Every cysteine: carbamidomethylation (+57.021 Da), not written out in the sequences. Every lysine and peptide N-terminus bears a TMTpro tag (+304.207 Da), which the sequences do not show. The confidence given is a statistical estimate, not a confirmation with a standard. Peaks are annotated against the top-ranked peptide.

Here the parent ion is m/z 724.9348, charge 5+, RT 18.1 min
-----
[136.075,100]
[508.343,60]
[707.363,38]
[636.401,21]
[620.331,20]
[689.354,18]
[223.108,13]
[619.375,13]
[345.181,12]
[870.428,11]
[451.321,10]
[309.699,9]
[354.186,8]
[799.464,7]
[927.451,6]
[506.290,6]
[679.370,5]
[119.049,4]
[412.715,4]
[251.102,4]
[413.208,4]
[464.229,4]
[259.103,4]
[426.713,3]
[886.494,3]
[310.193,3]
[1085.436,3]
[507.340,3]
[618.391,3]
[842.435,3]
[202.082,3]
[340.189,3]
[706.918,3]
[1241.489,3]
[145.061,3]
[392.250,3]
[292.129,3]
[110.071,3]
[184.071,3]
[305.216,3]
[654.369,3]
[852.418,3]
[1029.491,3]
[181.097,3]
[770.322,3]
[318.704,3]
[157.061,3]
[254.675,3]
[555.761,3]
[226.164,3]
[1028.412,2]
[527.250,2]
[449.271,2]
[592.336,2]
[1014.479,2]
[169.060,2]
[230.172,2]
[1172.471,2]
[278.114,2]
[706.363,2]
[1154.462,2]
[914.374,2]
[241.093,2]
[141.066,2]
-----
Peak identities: 451.321 = y1 +K, 226.164 = y1(2+), 508.343 = y2 +G, 254.675 = y2(2+), 636.401 = y3 +Q, 318.704 = y3(2+), 799.464 = y4 +Y, 886.494 = y5 +S, 1029.491 = y20(2+), 392.250 = b1 +S, 449.271 = b2 +G, 506.290 = b3 +G, 620.331 = b4 +N, 707.363 = b5 +S, 870.428 = b6 +Y, 927.451 = b7 +G, 1014.479 = b8 +S, 618.391 = y3-18, 619.375 = y3-17, 310.193 = y3-17(2+), 689.354 = b5-18, 852.418 = b6-18, 592.336 = a4, 679.370 = a5, 842.435 = a6, 145.061 = int(GS), 184.071 = int(NS-18), 202.082 = int(NS), 223.108 = int(SY-28), 241.093 = int(GNS-18), 251.102 = int(SY), 259.103 = int(GNS), 278.114 = int(YN), 292.129 = int(YQ), 110.071 = immonium H, 136.075 = immonium Y, 305.216 = whole tag
Candidates:
* SGGNSYGSGGASYNPGSHGGYGGGSGGGSSYQGK (strong, 90%)
Calculated monoisotopic mass: 3619.6445 Da
Bond coverage: 14 of 33
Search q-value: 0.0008
From protein: Interleukin enhancer-binding factor 3 (ILF3, Q12906)
Position in protein: 816-849
Order taken from the database: G9-N14, P15-S29

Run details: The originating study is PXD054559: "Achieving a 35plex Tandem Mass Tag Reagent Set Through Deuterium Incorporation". The biological material was derived from Homo sapiens. The sample: material: cells. The proteins had been digested by trypsin. MS/MS fragmentation: HCD.